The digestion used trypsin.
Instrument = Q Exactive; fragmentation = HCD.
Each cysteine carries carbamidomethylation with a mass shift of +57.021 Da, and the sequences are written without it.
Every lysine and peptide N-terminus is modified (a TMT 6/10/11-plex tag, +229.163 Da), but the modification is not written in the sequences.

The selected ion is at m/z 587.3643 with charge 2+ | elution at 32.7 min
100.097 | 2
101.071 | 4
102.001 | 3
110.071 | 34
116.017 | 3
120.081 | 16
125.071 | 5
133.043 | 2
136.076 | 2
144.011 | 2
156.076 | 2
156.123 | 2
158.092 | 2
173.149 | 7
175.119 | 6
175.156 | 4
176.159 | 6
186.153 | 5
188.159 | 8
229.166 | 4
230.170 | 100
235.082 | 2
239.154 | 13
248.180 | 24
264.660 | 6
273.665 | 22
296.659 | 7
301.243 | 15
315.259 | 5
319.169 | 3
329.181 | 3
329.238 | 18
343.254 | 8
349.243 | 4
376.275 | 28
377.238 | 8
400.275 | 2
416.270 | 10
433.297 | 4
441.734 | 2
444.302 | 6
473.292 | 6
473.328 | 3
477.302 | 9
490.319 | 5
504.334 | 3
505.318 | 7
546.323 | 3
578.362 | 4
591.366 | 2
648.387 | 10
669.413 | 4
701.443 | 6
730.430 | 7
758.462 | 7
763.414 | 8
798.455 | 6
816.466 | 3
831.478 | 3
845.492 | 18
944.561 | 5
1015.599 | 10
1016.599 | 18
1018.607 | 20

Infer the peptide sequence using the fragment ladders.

With m/z 587.3643 and charge 2+, the precursor has a neutral mass of 1172.714 Da.

The y series goes from the C-terminus, and its starting value is water plus a proton (19.018):
y1 376.275: +357.257 = K(+229.16)
y2 505.318: +129.043 = E
y4 701.443: +196.125 = perhaps P + V (order unknown)
y5 758.462: +57.019 = G
y6 845.492: +87.030 = S
How far from the last y ion to MH+? 328.23 = V with the terminal +229.16

Reading the b ions from the N-terminus, with a proton (1.007) as the start:
b1 329.238: +328.231 = V with the terminal +229.16
b2 416.270: +87.032 = S
b3 473.292: +57.022 = G
b5 669.413: +196.121 = perhaps P + V (order unknown)
b6 798.455: +129.042 = E
Last b ion to MH+ minus water: 357.26 = K(+229.16)

Sequence with mass gaps: VSG[196.121 Da]EK.

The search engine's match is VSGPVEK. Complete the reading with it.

196.121 = PV (calculated 196.121)
Calculated mass 1172.717 Da; observed 1172.714 Da.

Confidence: 95%
Marked peaks:
- cleaved tag, 230.170
- a1, 301.243
- b1, 329.238
- y1, 376.275
- b2, 416.270
- b3, 473.292
- y2, 505.318
- precursor-H2O^2+, 578.362
- b5, 669.413
- y4, 701.443
- y5, 758.462
- b6, 798.455
- y6, 845.492